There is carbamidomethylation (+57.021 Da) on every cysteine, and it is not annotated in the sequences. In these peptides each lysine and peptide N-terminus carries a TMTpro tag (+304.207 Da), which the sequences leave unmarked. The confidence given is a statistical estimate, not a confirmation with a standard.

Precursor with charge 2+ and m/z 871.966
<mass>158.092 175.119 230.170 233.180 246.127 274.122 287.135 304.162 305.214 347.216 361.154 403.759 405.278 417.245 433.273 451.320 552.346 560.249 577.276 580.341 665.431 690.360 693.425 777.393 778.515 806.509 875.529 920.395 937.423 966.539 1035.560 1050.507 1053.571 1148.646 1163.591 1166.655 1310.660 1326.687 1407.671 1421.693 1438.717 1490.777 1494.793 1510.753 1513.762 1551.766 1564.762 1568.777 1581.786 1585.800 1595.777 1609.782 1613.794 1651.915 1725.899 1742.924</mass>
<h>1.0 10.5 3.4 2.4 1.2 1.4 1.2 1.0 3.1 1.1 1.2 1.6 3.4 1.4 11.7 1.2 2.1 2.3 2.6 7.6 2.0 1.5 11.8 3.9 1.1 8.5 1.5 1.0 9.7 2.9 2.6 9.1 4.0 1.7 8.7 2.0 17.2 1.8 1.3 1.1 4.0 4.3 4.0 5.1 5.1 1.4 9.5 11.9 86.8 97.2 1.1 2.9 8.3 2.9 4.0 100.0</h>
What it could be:
1. QFLICSICLER (confidence 99%)
Modifications: only the fixed ones; Chemical formula: C70[13C]7H128N18[15N]2O21S2; Explained intensity: 47%; Organism: Rattus norvegicus; Neutral mass: 1741.917 Da
Ion assignments: 158.092 (y_1-NH3) | 175.119 (y_1) | 287.135 (y_2-NH3) | 304.162 (y_2) | 305.214 (intact tag) | 361.154 (internal ICS) | 405.278 (a_1) | 417.245 (y_3) | 433.273 (b_1) | 552.346 (a_2) | 560.249 (y_4-NH3) | 577.276 (y_4) | 580.341 (b_2) | 665.431 (a_3) | 690.360 (y_5) | 693.425 (b_3) | 777.393 (y_6) | 778.515 (a_4) | 806.509 (b_4) | 920.395 (y_7-NH3) | 937.423 (y_7) | 966.539 (b_5) | 1035.560 (b_6-H2O) | 1050.507 (y_8) | 1053.571 (b_6) | 1148.646 (b_7-H2O) | 1163.591 (y_9) | 1166.655 (b_7) | 1310.660 (y_10) | 1326.687 (b_8) | 1742.924 (parent)

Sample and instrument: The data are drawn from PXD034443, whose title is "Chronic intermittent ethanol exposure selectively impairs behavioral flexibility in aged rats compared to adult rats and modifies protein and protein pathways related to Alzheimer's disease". The sample derives from Rattus norvegicus. Experimental condition: material: hippocampus; time: aged (70 weeks old at start); tmt mix: ethanol gavage and water gavage rats; fraction: 14. The sample was digested using trypsin. The mass spectrometer used for acquisition was Q Exactive HF.